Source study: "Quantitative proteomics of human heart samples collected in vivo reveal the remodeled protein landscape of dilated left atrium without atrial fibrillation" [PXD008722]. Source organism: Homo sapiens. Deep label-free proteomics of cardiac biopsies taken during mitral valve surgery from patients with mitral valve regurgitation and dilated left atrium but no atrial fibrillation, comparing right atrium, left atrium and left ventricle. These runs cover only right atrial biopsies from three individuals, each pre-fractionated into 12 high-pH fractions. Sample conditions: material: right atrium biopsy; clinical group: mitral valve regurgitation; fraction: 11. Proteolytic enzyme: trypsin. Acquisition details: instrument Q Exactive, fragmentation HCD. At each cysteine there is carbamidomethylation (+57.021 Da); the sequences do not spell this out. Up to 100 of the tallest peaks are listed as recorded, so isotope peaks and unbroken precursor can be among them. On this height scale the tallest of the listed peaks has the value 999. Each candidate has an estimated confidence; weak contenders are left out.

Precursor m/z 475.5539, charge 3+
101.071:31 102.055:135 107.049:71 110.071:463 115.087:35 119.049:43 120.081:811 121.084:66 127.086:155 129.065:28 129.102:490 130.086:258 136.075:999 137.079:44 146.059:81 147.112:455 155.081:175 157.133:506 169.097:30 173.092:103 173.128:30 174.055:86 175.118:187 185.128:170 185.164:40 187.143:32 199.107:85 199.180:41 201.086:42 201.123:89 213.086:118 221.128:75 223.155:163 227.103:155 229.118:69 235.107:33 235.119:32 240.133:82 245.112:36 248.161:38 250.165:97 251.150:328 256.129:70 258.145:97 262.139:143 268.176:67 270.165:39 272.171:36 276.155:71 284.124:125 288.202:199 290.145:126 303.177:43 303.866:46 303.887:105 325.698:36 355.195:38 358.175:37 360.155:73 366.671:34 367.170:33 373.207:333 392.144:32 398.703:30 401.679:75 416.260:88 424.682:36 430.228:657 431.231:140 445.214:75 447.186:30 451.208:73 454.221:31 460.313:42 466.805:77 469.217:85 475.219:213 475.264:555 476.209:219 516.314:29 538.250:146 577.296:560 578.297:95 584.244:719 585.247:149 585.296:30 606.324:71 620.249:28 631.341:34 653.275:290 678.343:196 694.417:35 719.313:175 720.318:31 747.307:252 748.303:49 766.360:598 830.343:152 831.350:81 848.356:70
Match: HLW[Dioxidation]DYTFGPEK
Reliability: probable, 90%
Formula: C67H89N15O20
Calculated monoisotopic mass: 1423.6408 Da
Share of listed intensity explained: 60%
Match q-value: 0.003
Observed mass: 1423.640 Da
Fragment matches:
immonium E: 102.055
immonium H: 110.071
immonium F: 120.081
immonium F M+1: 121.084
internal GP-CO: 127.086
y1-H2O: 129.102
y1-NH3: 130.086
immonium Y: 136.075
immonium Y M+1: 137.079
y1: 147.112
internal GP: 155.081
internal PE-CO: 199.107
a2: 223.155
internal PE: 227.103
b2: 251.150
y2-H2O: 258.145
y2: 276.155
internal GPE: 284.124
y3-H2O: 355.195
y3: 373.207
b6++: 424.682
y4: 430.228
y4 M+1: 431.231
internal LW[Dioxidation]D: 447.186
b3-H2O: 451.208
b3: 469.217
y5: 577.296
y5 M+1: 578.297
b4: 584.244
b4 M+1: 585.247
y6: 678.343
a5: 719.313
a5 M+1: 720.318
b5: 747.307
b6-H2O: 830.343
b6-H2O M+1: 831.350
b6: 848.356